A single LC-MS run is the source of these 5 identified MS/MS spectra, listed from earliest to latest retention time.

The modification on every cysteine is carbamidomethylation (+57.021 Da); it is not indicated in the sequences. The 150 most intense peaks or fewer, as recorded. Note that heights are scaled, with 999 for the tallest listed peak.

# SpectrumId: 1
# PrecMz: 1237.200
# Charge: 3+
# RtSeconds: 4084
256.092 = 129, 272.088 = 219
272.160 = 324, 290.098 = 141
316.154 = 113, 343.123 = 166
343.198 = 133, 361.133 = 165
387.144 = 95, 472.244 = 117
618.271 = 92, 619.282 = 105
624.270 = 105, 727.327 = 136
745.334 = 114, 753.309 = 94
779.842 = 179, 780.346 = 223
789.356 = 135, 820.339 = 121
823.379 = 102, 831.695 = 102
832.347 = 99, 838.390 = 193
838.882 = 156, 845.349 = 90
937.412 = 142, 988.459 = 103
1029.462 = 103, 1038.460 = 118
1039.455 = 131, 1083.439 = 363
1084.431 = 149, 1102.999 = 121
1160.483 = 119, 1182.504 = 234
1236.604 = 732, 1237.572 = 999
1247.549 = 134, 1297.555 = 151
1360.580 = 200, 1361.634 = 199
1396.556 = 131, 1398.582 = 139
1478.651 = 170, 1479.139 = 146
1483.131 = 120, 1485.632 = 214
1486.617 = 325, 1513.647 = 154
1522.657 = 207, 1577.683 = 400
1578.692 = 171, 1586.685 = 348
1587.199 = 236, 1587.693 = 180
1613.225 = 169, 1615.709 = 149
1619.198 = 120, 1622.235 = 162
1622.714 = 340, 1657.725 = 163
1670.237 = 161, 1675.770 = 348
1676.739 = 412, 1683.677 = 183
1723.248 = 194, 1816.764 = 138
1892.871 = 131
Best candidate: SLAAEDSAGDSKDLSEVSETTESTDVKDSSEASDSAS via the M+2 peak - 90%
Share of listed intensity explained: 38%; Cleavages seen: 12 of 36; Stretches of unproven order: S1-A3, D6-A8, G9-D13, L14-V17, S18-E19, T20-E22, K27-S37
Peak assignments:
y11: 1083.439
y12: 1182.504
y13: 1297.555
y14: 1398.582
y15: 1485.632
y18: 1816.764
b3: 272.160
b4: 343.198
b5: 472.244
b8: 745.334
b13: 1247.549
b13^2: 624.270
b17: 1675.770
b17^2: 838.390
y4-H2O: 361.133
b8-H2O: 727.327
b16-H2O^2: 779.842
b16-NH3^2: 780.346
b17-H2O: 1657.725
b19-H2O^2: 937.412
b21-H2O^2: 1038.460
b22-H2O^2: 1102.999
b31-NH3^2: 1577.683
b32-NH3^2: 1613.225
DSS-H2O internal: 272.088
DSS internal: 290.098
DLS internal: 316.154

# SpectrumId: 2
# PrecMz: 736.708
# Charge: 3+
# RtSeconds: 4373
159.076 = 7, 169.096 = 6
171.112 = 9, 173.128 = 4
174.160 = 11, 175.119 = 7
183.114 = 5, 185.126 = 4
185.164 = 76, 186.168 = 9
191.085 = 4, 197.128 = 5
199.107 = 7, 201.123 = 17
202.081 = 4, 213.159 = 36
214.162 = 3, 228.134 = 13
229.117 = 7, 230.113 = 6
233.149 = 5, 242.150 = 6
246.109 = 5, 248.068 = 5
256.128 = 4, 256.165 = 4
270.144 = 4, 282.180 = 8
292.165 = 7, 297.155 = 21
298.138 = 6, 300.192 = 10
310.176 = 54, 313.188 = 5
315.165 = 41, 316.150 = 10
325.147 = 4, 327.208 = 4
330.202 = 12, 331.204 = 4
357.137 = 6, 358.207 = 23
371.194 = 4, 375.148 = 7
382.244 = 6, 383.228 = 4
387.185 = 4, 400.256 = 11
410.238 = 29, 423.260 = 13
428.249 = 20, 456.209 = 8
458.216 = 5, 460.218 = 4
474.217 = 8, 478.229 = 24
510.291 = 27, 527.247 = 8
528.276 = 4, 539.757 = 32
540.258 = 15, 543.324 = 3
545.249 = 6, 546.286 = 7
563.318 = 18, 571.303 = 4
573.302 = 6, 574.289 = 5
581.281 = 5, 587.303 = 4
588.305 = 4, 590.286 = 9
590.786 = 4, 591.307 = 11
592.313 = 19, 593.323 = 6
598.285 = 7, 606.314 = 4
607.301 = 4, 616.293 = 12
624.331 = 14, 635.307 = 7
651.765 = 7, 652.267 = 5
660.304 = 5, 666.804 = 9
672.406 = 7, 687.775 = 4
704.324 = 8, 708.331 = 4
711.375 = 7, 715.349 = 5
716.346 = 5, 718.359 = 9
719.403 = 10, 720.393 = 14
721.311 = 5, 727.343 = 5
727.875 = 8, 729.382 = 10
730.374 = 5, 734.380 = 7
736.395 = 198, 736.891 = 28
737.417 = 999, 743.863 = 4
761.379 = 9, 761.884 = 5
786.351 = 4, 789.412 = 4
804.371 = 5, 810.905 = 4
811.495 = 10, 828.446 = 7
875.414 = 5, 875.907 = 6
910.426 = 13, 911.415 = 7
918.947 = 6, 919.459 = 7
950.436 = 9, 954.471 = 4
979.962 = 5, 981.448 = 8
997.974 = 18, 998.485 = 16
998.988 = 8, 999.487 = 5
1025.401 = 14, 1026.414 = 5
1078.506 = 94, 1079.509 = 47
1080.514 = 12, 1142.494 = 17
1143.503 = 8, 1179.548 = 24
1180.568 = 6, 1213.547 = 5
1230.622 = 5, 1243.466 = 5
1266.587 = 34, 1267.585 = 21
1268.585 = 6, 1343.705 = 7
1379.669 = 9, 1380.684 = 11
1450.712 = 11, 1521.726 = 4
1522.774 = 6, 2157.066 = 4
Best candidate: VLSASEVAALSTPASCAPHPGGK via the M+1 peak - 99%
Share of listed intensity explained: 24%; Cleavages seen: 14 of 22; Stretches of unproven order: V1-L2, S5-E6, S15-A17, P18-H19, P20-K23
Peak assignments:
y4: 358.207
y6: 592.313
y9: 910.426
y10: 981.448
y11: 1078.506
y11^2: 539.757
y12: 1179.548
y12^2: 590.286
y13: 1266.587
y14: 1379.669
y15: 1450.712
y16: 1521.726
y16^2: 761.379
y17^2: 810.905
y19^2: 918.947
y20^2: 954.471
y21^2: 997.974
b2: 213.159
b3: 300.192
b6: 587.303
b9: 828.446
y12-H2O^2: 581.281
b3-H2O: 282.180
a2: 185.164
parent-H2O^3: 730.374
VAA internal: 242.150
SAS internal: 246.109
PAS internal: 256.128
AAL internal: 256.165
TPA internal: 270.144
SEV-H2O internal: 298.138
SEV internal: 316.150
EVAA internal: 371.194
SASE internal: 375.148
ASEV internal: 387.185
a2+i: 186.168
b2+i: 214.162
y11^2+i: 540.258
b6+i: 588.305
y12^2+i: 590.786
y16^2+i: 761.884
y11+i: 1079.509
y11+2i: 1080.514
y13+i: 1267.585
y13+2i: 1268.585
y14+i: 1380.684

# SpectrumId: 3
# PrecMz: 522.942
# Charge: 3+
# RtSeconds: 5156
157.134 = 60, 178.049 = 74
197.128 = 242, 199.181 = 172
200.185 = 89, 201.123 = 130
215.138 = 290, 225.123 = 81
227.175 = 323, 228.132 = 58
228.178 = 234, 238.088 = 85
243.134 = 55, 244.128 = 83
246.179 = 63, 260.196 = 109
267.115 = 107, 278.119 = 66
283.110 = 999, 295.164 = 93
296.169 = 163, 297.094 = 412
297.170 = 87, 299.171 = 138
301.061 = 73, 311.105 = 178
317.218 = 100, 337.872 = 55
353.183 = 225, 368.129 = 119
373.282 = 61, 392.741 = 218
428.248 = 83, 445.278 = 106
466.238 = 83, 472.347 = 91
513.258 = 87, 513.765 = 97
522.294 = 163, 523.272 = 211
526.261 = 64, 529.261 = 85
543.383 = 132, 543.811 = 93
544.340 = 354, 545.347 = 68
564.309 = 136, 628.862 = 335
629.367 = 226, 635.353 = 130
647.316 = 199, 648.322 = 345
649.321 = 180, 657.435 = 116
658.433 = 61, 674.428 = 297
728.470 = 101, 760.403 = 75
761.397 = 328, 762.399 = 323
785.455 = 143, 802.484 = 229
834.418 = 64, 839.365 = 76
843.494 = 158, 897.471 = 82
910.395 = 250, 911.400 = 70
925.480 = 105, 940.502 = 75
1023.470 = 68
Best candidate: M[+31.9898]FGIDKDAIVQAVK - 85%
Share of listed intensity explained: 34%; Cleavages seen: 10 of 13; Stretches of unproven order: M1-F2, D5-K6, V13-K14
Peak assignments:
y2: 246.179
y3: 317.218
y4: 445.278
y5: 544.340
y6: 657.435
y7: 728.470
y8: 843.494
y10^2: 543.811
y12^2: 628.862
b2: 311.105
b3: 368.129
b7: 839.365
b8: 910.395
b9: 1023.470
y4-NH3: 428.248
a2: 283.110
VQA internal: 299.171
y5+i: 545.347
y12^2+i: 629.367
y6+i: 658.433
b8+i: 911.400

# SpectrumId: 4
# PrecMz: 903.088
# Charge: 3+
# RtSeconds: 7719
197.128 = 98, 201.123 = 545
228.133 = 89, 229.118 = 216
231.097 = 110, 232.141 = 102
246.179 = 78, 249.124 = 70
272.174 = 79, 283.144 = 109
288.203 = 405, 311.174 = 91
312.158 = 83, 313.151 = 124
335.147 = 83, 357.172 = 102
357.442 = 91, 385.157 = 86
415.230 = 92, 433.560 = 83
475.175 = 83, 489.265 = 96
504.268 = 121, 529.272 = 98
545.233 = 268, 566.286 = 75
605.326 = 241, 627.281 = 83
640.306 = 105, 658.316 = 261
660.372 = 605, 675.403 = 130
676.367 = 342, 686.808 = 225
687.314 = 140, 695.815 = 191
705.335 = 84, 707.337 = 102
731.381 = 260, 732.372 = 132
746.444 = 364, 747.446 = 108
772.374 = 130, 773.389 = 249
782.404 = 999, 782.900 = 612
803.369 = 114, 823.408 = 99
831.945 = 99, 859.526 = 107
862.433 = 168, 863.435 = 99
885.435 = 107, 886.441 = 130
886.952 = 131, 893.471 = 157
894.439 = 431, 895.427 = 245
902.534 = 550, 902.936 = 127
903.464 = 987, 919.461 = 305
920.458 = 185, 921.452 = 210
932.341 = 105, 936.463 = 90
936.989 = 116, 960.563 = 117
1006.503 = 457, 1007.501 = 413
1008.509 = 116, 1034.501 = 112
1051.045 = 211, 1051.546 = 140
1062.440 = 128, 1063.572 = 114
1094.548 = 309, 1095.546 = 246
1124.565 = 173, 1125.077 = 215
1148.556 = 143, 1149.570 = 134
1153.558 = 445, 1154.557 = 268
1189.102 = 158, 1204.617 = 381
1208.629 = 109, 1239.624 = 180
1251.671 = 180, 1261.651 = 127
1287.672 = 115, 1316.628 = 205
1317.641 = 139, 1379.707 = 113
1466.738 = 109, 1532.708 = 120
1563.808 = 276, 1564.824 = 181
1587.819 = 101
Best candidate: QGSFDGGDQGLLNTYFSGWATTDIR via the M+1 peak - 85%
Share of listed intensity explained: 21%; Cleavages seen: 10 of 24; Stretches of unproven order: Q1-L11, L12-T14, T22-D23, I24-R25
Peak assignments:
y2: 288.203
y4: 504.268
y5: 605.326
y6: 676.367
y7: 862.433
y8: 919.461
y9: 1006.503
y10: 1153.558
y11: 1316.628
b11: 1062.440
b10-NH3: 932.341
y7+i: 863.435
y8+i: 920.458
y9+i: 1007.501
y9+2i: 1008.509
y10+i: 1154.557
y11+i: 1317.641

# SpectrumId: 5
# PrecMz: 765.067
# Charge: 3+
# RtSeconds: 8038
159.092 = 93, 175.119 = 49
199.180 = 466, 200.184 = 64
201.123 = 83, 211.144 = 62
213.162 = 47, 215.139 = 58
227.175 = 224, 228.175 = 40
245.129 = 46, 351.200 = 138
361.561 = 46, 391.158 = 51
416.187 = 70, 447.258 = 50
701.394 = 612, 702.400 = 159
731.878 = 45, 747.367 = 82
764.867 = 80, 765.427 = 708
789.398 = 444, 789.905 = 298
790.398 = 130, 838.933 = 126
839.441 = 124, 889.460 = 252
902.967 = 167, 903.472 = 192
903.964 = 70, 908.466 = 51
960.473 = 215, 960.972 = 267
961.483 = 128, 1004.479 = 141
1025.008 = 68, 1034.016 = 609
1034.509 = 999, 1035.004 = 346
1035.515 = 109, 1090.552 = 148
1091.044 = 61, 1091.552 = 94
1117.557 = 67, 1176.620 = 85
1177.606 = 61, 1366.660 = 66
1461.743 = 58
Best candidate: LLFDQVPLVEIDGMPLTQSR and a sodium ion in place of a proton (+21.982 Da), position not fixed by the fragments - 90%
Peak assignments:
y1: 175.119
y6: 701.394
y6^2: 351.200
y8: 889.460
y9: 1004.479
y10: 1117.557
y14^2: 789.398
y15^2: 838.933
y16^2: 902.967
y17^2: 960.473
y18^2: 1034.016
y19^2: 1090.552
b2: 227.175
b10: 1176.620
b13: 1461.743
y2-NH3: 245.129
y13-H2O^2: 731.878
y18-H2O^2: 1025.008
a2: 199.180
PL internal: 211.144
LT internal: 215.139
FDQ internal: 391.158
a2+i: 200.184
y6+i: 702.400
y14^2+i: 789.905
y15^2+i: 839.441
y16^2+i: 903.472
y17^2+i: 960.972
y18^2+i: 1034.509
y18^2+2i: 1035.004
y18^2+3i: 1035.515

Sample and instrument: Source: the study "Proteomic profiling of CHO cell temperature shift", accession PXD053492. The biological source of the sample is Cricetulus griseus. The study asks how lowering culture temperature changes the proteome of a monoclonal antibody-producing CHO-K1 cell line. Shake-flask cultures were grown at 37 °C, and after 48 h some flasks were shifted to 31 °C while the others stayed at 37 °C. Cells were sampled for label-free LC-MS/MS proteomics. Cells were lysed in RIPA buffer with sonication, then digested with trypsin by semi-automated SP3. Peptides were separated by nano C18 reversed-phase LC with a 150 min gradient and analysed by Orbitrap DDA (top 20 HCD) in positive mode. Conditions of this sample: strain: CHO-K1 (monoclonal antibody producing); material: cells; medium: SFM-II; treatment: temperature shift to 31 °C. The protease here was trypsin. How were the spectra acquired? On Orbitrap Eclipse, using HCD.